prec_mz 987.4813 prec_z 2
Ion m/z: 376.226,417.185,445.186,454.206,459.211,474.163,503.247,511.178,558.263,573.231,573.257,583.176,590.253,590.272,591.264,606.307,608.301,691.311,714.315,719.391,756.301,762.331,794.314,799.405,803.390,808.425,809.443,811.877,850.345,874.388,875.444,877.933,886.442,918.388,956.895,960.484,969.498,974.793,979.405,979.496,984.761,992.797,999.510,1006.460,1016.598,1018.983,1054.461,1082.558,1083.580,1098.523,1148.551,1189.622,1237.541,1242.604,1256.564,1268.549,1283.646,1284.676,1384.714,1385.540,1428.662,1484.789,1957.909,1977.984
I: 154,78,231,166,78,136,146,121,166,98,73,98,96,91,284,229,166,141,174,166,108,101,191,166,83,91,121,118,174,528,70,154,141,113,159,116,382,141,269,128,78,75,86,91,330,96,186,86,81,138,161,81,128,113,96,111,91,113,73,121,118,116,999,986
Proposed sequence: MASSNVTSNIYSIETTQK
ID confidence: 99%
PTMs: none; Calculated monoisotopic mass: 1972.9412 Da; Error: +3.5 ppm; Backbone bonds with an ion: 9 of 17; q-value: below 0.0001; From protein: Lipopolysaccharide export system permease protein (SAMN05444388_106154, A0A1M5Q3Q0); Species: Flavobacterium johnsoniae; Observed mass: 1972.948 Da; Order taken from the database: M1-A2, N5-V6, S8-N9, Y11-S12, E14-T15, T16-K18
Ions assigned:
b9-H2O	874.388
y8	969.498
y5	606.307
y6	719.391
y14^2	799.405
y3	376.226
y16-NH3^2	877.933
b7	691.311
y16^2	886.442
b5-NH3	474.163
b12-H2O	1237.541
b6-NH3	573.231
b6	590.253
y11	1283.646
y9	1082.558
y12	1384.714

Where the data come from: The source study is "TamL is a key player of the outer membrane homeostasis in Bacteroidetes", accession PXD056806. The sample is from Flavobacterium johnsoniae. Recorded for this sample: medium: CYE medium. The sample was digested using trypsin. Recorded on timsTOF Pro.